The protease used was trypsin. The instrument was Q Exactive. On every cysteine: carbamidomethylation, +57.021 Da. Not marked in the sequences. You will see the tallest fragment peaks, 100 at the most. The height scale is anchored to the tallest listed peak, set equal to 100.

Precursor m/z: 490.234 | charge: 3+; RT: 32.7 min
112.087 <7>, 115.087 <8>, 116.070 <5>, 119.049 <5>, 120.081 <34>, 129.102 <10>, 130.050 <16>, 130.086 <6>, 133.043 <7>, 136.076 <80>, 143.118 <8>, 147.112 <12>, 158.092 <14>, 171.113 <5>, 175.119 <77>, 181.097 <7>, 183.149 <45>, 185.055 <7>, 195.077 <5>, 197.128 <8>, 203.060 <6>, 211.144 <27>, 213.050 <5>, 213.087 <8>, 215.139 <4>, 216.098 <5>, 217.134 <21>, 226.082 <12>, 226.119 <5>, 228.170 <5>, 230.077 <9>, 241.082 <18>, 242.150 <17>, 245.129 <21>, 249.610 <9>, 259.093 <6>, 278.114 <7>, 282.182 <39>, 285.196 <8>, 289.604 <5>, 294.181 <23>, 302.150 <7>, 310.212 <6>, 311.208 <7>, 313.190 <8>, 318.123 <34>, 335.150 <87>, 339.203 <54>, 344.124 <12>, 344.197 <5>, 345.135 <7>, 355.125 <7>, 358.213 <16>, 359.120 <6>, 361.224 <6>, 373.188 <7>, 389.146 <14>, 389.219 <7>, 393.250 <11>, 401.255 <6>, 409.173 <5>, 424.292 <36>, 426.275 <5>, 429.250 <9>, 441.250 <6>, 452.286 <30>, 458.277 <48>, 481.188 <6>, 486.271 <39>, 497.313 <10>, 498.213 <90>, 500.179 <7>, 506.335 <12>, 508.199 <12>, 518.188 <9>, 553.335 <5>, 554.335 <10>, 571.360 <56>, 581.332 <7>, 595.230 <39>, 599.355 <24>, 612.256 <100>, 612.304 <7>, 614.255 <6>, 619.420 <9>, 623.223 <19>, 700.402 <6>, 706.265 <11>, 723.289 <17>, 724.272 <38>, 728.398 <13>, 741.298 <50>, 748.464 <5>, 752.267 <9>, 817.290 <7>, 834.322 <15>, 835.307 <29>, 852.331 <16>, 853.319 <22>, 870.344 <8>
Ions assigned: 112.087 (imm(R-NH3)), 120.081 (imm(F)), 133.043 (imm(C(cam))), 136.076 (imm(Y)), 143.118 (int(GL-CO)), 158.092 (y1-NH3), 171.113 (int(GL)), 175.119 (y1), 183.149 (int(PL-CO)), 211.144 (int(PL)), 217.134 (a2), 241.082 (int(EE-H2O)), 242.150 (int(LAG)), 245.129 (b2), 249.610 (y3 2+), 259.093 (int(EE)), 278.114 (int(NY)), 282.182 (int(PLA)), 318.123 (y2-NH3), 335.150 (y2), 339.203 (int(PLAG)), 358.213 (b3), 401.255 (a4), 429.250 (b4), 452.286 (int(PLAGL)), 458.277 (a5), 481.188 (y3-NH3), 486.271 (b5), 498.213 (y3), 571.360 (a6), 581.332 (int(PLAGLE)), 595.230 (y4-NH3), 599.355 (b6), 612.256 (y4), 700.402 (a7), 723.289 (y5-H2O), 724.272 (y5-NH3), 728.398 (b7), 741.298 (y5), 852.331 (y6-H2O), 853.319 (y6-NH3), 870.344 (y6)
Ranked matches:
  FPLAGLEENYCR | secure
PTMs: only the fixed ones
Chemical formula: C65H97N17O20S
Matched intensity: 70%
Cleavages seen: 10 of 11
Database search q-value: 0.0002
Measured neutral mass: 1467.680 Da
Residues the ladder does not order: F1-P2
Probably co-isolated: DNELLVFK, charge 2, m/z 489.27; its peaks: 147.112 (y1), 230.077 (b2), 294.181 (y2), 359.120 (b3), 393.250 (y3), 506.335 (y4), 619.420 (y5), 748.464 (y6)